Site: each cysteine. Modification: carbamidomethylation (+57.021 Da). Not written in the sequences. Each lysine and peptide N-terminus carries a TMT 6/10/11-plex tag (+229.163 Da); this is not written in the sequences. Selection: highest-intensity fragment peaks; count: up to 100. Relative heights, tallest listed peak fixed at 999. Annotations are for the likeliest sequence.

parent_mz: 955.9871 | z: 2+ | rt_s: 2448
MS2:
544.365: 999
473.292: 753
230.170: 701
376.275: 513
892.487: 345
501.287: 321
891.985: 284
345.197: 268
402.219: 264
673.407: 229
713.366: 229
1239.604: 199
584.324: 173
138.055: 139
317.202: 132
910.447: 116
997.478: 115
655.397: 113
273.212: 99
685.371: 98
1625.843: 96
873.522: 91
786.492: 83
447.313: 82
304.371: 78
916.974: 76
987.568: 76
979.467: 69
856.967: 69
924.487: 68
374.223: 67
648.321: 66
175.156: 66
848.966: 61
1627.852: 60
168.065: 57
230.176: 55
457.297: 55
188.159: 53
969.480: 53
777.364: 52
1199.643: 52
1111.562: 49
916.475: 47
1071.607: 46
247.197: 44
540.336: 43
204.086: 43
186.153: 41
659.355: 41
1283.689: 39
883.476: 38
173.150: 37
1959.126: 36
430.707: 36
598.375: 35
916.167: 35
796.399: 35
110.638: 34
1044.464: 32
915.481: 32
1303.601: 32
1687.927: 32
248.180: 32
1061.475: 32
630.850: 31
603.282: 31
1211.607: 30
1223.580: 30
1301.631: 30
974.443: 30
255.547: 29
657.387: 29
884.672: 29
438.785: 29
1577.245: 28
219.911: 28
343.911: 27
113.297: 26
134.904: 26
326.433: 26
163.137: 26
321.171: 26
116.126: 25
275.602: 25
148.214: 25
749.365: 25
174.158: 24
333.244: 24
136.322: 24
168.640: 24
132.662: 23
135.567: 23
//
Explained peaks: {"y1": 376.275, "y2": 447.313, "y3": 544.365, "y4": 673.407, "y5": 786.492, "y6": 873.522, "y7": 987.568, "b1": 345.197, "b2": 402.219, "b3": 501.287, "b4": 648.321, "b5": 777.364, "y4-H2O": 655.397, "y9-CH4SO": 1199.643, "b4-CH4SO": 584.324, "b5-CH4SO": 713.366, "b7-CH4SO": 974.443, "b8-CH4SO": 1061.475, "b10-CH4SO": 1303.601, "a1": 317.202, "a2": 374.223, "a3": 473.292, "a5": 749.365, "whole tag": 230.170}
Best match: DGVM[+15.9949]EM[+15.9949]NSIEPAK, probability 99%
Formula: C74[13C]8H137N17[15N]2O28S2
Calculated monoisotopic mass: 1909.9531 Da
Share of listed intensity explained: 59%
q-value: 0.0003
From protein: Solute carrier family 2, facilitated glucose transporter member 3 (SLC2A3, P11169)
Position in protein: 478-490
Organism: Homo sapiens
Order not shown by the fragments: none

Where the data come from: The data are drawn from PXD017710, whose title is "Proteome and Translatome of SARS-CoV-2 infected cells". The biological source of the sample is Homo sapiens. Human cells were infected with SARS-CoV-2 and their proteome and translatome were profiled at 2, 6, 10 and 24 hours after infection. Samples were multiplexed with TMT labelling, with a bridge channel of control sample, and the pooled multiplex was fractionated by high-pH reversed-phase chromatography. Experimental condition: run type: fraction series; material: cells; fraction: 3. Digested with trypsin. Instrument and fragmentation method: Q Exactive HF, HCD.